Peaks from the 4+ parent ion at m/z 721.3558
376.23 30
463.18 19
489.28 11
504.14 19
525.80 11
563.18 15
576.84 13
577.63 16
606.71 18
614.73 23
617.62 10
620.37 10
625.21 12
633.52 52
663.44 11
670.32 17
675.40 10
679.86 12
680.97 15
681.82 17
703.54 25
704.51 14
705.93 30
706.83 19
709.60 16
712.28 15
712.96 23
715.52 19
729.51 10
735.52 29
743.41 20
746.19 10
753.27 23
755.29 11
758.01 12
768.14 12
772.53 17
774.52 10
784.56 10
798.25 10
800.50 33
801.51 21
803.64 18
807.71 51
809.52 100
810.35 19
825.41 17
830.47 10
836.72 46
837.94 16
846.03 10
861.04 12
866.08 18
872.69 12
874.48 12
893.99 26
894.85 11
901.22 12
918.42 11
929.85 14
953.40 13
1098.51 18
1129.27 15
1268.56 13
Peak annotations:
376.23: y1
463.18: y2
563.18: b5-H2O
576.84: b11^2
633.52: b12^2
772.53: b14^2
800.50: y11-H2O^2 or y19-H2O^3
807.71: b21^3
809.52: y11^2
836.72: b15^2 or b22^3
866.08: y12^2
929.85: y13^2
953.40: b9
1129.27: b20^2
Hits:
1. SQHLDSDGLAQIFMQYGDHLYSK(tmt) | almost certain
Error: +1.1 ppm
Explained intensity: 36%
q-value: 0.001
From protein: Vacuolar protein sorting-associated protein 11 homolog (VPS11, Q9H270)
Precursor neutral mass: 2881.394 Da

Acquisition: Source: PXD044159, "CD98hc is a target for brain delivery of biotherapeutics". The sample material stems from Homo sapiens. enzyme=trypsin. Spectra were acquired by CID fragmentation; the instrument was Orbitrap Fusion. Low-resolution MS/MS; allow 0.5 m/z on fragment masses.